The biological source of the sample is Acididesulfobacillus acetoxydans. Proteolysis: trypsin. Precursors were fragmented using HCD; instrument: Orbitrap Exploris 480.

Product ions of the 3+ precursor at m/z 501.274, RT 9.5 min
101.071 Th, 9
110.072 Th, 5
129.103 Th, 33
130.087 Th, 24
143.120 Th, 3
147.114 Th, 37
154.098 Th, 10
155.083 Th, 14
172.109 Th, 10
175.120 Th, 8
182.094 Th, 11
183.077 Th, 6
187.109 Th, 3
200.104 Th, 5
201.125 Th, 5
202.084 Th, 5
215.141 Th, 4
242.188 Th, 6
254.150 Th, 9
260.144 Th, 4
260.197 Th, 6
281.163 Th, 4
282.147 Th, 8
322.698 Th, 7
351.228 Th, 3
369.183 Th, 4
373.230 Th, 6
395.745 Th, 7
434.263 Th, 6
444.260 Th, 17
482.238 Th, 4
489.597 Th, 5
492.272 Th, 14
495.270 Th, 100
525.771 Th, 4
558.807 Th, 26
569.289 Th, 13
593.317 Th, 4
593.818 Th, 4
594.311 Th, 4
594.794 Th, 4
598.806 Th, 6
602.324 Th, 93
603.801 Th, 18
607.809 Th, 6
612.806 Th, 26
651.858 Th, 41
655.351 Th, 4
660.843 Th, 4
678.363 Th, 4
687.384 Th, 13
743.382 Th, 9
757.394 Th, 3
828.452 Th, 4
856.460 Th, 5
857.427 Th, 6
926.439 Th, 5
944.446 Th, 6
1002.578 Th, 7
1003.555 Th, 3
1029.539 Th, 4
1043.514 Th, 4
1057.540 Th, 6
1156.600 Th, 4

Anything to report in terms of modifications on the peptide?
No, none to report.

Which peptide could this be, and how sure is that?
QAVSNPDRTVSSIK (0.99)

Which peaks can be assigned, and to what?
precursor-H2O^3+ (495.270), y11^2+ (602.324), y12^2+ (651.858), y1 (147.114), y1-H2O (129.103), b12-H2O^2+ (612.806), y10^2+ (558.807), y1-NH3 (130.087), int. RTVS (444.260), b11-H2O^2+ (569.289), b2-H2O (182.094), a2 (172.109), a1 (101.071), b3-NH3 (282.147), y7^2+ (395.745), y2 (260.197), y4 (434.263), y2-H2O (242.188), b2-NH3 (183.077), int. SN (202.084), b2 (200.104), int. TV (201.125), b4-NH3 (369.183), b10-H2O^2+ (525.771), y11-H2O^2+ isotope (593.818), b5-H2O (482.238), y11-H2O^2+ (593.317), b3-H2O (281.163), int. VS (187.109)